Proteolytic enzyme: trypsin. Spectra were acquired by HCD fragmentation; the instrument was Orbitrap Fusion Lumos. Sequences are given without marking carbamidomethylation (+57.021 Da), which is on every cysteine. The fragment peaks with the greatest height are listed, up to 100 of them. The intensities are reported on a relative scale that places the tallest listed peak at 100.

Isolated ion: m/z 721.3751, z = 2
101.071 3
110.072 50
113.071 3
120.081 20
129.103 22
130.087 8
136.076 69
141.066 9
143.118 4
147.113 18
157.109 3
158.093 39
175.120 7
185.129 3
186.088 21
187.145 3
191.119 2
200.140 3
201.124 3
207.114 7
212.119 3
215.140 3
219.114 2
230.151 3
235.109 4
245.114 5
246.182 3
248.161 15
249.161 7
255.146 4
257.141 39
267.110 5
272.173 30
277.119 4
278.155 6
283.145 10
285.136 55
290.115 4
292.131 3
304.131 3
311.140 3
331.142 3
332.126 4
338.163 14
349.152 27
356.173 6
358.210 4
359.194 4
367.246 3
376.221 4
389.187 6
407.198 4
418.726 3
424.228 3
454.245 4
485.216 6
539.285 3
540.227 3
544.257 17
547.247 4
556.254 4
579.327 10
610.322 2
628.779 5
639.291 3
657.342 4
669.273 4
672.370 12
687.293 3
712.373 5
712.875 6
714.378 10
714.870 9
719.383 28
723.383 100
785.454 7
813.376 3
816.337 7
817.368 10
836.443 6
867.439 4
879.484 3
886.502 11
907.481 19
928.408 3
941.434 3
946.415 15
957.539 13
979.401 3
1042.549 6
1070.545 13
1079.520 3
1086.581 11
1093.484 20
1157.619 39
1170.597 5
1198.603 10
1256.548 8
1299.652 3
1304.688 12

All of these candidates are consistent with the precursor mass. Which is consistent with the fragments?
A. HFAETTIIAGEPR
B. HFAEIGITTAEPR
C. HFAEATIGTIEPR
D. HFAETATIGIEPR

C, that is, HFAEATIGTIEPR. b and y ions with a match: 10 for A, 10 for B, 13 for C and 11 for D.

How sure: confident, 99%
Peak annotations: [(175.120, "y1"), (272.173, "y2"), (672.370, "y6"), (785.454, "y7"), (886.502, "y8"), (957.539, "y9"), (1086.581, "y10"), (1157.619, "y11"), (1304.688, "y12"), (285.136, "b2"), (356.173, "b3"), (485.216, "b4"), (556.254, "b5"), (157.109, "y1-H2O"), (158.093, "y1-NH3"), (255.146, "y2-NH3"), (338.163, "b3-H2O"), (639.291, "b6-H2O"), (257.141, "a2"), (712.373, "prec-H2O(2+)"), (110.072, "immonium H"), (120.081, "immonium F"), (712.875, "prec-H2O(2+) 13C")]
Looks chimeric with: NAYFECIHEMK (2+, m/z 721.32): y1 147.113, b2 186.088, y2 278.155, b3 349.152, y3 407.198, y4 544.257, y5 657.342, y6 817.368, y7 946.415, y8 1093.484, y9 1256.548